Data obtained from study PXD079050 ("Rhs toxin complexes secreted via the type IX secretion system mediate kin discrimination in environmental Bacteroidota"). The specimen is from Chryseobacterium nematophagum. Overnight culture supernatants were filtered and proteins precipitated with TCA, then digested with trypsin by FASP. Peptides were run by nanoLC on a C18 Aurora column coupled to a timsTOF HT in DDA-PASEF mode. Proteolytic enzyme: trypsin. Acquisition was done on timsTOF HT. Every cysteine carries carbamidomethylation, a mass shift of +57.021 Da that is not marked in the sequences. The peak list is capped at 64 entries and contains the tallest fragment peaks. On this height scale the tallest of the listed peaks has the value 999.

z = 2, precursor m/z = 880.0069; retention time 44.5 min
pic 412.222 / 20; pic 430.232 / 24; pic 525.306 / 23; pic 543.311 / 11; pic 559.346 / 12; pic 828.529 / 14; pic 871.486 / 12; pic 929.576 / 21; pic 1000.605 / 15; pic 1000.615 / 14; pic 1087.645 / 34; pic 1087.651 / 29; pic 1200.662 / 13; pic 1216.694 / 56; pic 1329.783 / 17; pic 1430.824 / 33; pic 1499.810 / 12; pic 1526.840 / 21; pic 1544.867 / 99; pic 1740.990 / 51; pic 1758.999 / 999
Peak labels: y5 at 559.346, y7 at 828.529, y8 at 929.576, y9 at 1000.615, y10 at 1087.645, y11 at 1216.694, y12 at 1329.783, y13 at 1430.824, y14 at 1544.867, b4 at 430.232, b5 at 543.311, b11 at 1200.662, b14 at 1499.810, y14-18 at 1526.840, b4-18 at 412.222, b5-18 at 525.306, prec-17^2+ at 871.486, prec at 1758.999
Match: TINTLESATLRLGELK
Posterior probability: 99%
Close rivals: none close
PTMs: none
Formula: C76H135N21O26
Error: +6.0 ppm
Intensity explained: 94%
Taxon: Chryseobacterium nematophagum
Observed mass: 1757.999 Da
Order not shown by the fragments: T1-I2, L10-R11, L12-E14, L15-K16